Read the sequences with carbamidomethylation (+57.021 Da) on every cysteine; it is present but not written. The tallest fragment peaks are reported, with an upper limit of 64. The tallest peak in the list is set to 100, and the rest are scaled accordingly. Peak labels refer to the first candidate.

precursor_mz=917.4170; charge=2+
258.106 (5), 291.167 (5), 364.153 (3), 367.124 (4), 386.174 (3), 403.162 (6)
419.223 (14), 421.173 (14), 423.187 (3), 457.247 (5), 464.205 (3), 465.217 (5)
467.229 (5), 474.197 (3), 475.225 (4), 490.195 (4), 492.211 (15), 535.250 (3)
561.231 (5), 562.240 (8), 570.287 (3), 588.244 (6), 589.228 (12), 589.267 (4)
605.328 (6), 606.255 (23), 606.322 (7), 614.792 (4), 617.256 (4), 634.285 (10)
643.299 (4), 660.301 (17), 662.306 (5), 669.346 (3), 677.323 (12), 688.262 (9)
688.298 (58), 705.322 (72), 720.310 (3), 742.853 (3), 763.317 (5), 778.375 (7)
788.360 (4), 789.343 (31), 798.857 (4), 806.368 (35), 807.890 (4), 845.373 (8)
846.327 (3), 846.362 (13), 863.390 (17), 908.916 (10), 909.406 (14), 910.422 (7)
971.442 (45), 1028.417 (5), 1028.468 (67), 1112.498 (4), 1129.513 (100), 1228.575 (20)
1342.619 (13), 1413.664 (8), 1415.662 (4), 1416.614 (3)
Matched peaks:
291.17: y3 +GSK
419.22: y4 +Q
605.33: y6 +SV
971.44: y10
1028.47: y11 +G
1129.51: y12 +T
1228.58: y13 +V
614.79: y13^2
1342.62: y14 +N
1413.66: y15 +A
742.85: y16^2 +A
421.17: b4
492.21: b5 +A
606.26: b6 +N
705.32: b7 +V
806.37: b8 +T
863.39: b9 +G
1112.50: y12-NH3
798.86: y17-NH3^2
403.16: b4-H2O
474.20: b5-H2O
588.24: b6-H2O
589.23: b6-NH3
688.30: b7-NH3
788.36: b8-H2O
789.34: b8-NH3
845.37: b9-H2O
846.36: b9-NH3
677.32: a7
778.38: a8
908.92: p-NH3^2
364.15: YEA internal
367.12: PN[-17.0265]GD internal
Match: GYEAANVTGPN[-17.0265]GDSVQGSK (prob. 70%) / other (prob. 30%)

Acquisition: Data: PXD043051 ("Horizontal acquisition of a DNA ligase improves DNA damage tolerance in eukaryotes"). This one is from Adineta vaga. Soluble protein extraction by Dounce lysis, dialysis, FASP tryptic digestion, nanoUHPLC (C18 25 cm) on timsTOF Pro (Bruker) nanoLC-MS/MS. Experimental condition: material: whole animal soluble protein extract. Digestion was done with trypsin. Mass spectrometer used: timsTOF Pro.